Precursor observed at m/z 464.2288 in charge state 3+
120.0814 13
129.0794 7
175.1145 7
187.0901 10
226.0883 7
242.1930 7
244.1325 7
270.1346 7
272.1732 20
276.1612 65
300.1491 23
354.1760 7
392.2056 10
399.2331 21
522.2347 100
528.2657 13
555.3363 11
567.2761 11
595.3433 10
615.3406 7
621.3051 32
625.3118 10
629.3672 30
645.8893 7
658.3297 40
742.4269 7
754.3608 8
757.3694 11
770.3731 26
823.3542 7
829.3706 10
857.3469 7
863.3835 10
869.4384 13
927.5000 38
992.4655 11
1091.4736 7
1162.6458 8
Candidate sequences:
* ADIVENQVMDTR [fairly high]
Modifications: none | Bonds covered: 5 of 11 | Protein match: Glutathione S-transferase Mu 1 (Gstm1, P10649) | Taxon: Mus musculus | Observed mass: 1389.665 Da | Order not shown by the fragments: A1-V4, N6-Q7, M9-D10, T11-R12
Matched peaks: y2 = 276.1612, y4 = 522.2347, y5 = 621.3051, y8 = 992.4655, b5 = 528.2657, b7 = 770.3731, b8 = 869.4384

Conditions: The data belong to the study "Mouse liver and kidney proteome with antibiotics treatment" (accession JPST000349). The sample comes from Mus musculus. Enzymatic digestion was performed using trypsin. Source instrument: TripleTOF 5600.